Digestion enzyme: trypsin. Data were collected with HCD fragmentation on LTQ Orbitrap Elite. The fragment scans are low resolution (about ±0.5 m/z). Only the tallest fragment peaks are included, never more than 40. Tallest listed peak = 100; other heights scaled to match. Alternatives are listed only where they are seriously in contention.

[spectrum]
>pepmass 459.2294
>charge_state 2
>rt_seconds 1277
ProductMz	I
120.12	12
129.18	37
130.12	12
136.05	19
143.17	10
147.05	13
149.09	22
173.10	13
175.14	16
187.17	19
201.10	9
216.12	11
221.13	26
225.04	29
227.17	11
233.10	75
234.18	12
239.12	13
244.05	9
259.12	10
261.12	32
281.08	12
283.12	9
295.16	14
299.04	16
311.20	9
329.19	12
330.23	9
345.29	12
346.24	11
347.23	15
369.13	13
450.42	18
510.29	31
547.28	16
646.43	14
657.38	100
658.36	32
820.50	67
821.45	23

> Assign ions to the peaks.
120.12 (immonium F), 136.05 (immonium Y), 175.14 (y1), 233.10 (a2), 259.12 (y2-NH3), 261.12 (b2), 329.19 (y3-H2O or y5++), 347.23 (y3), 450.42 (precursor-H2O++), 510.29 (y4), 657.38 (y5), 658.36 (y5 iso1), 820.50 (y6), 821.45 (y6 iso1)

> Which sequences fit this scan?
PYFYATR
Certainty: 99%

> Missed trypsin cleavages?
Missed cleavages: none.